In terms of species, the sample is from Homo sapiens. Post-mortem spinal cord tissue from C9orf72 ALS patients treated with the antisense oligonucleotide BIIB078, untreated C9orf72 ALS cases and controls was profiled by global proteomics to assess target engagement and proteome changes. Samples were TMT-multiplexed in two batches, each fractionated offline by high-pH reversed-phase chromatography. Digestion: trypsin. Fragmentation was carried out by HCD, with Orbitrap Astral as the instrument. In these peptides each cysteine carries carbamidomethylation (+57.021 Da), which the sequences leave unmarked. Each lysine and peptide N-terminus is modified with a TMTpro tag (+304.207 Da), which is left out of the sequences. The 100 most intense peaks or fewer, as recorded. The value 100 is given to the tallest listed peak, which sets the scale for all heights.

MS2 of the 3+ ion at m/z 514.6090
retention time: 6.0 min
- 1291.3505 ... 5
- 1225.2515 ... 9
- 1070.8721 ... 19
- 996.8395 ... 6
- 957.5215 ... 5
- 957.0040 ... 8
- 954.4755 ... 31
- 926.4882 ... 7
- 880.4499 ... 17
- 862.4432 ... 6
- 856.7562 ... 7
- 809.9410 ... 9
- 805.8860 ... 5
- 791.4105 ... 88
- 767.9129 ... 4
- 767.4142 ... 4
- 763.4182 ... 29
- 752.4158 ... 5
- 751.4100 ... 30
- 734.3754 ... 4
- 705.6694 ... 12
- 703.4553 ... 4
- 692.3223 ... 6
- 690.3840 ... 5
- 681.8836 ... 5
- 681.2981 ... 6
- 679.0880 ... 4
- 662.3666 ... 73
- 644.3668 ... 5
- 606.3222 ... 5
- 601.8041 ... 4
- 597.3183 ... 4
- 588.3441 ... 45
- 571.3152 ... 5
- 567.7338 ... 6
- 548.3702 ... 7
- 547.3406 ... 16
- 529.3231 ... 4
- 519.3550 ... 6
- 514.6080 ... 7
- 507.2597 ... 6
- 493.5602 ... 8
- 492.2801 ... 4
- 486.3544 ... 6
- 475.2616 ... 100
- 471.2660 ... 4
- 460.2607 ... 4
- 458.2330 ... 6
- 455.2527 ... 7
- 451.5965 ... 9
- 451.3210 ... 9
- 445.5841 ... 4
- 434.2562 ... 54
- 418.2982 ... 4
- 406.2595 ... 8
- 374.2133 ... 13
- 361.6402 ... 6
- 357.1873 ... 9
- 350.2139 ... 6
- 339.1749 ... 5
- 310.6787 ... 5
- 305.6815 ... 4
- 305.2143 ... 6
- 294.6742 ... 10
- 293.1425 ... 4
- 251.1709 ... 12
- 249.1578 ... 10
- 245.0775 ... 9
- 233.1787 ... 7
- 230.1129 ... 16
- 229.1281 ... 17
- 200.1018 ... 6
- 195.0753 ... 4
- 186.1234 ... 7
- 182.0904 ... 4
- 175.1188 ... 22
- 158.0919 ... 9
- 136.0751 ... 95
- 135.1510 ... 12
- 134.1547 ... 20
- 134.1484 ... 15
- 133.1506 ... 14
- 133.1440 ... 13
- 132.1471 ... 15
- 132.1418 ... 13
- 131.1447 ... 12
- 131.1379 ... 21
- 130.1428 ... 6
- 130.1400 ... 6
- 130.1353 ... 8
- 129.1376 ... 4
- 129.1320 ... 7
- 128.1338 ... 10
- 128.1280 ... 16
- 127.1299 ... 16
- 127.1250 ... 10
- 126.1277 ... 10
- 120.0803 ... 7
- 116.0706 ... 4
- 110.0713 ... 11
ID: EIDEYITQAR, probability 99%
Modified residues: only the fixed ones; Chemical formula: C61[13C]7H109N15[15N]2O23; Monoisotopic mass: 1540.8058 Da; Matched intensity: 74%; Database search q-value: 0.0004; Source protein: Receptor expression-enhancing protein 2 (REEP2, Q9BRK0); Protein's organism: Homo sapiens; Precursor neutral mass: 1540.805 Da
Identified fragments:
126.1277	tag reporter
127.1250	tag reporter
127.1299	tag reporter
128.1280	tag reporter
128.1338	tag reporter
129.1320	tag reporter
129.1376	tag reporter
130.1353	tag reporter
130.1400	tag reporter
130.1428	tag reporter
131.1379	tag reporter
131.1447	tag reporter
132.1418	tag reporter
132.1471	tag reporter
133.1440	tag reporter
133.1506	tag reporter
134.1484	tag reporter
134.1547	tag reporter
135.1510	tag reporter
136.0751	immonium Y
158.0919	y1-NH3+
175.1188	y1+
200.1018	internal QA
229.1281	y2-NH3+
230.1129	internal TQ
245.0775	internal DE
294.6742	y5++
305.2143	cleaved tag
357.1873	y3-NH3+
374.2133	y3+
406.2595	a1+
434.2562	b1+
458.2330	y4-NH3+
475.2616	y4+
514.6080	precursor+++
547.3406	b2+
571.3152	y5-NH3+
588.3441	y5+
662.3666	b3+
734.3754	y6-NH3+
751.4100	y6+
752.4158	y6+ M+1
763.4182	a4+
791.4105	b4+
862.4432	y7-H2O+
880.4499	y7+
954.4755	b5+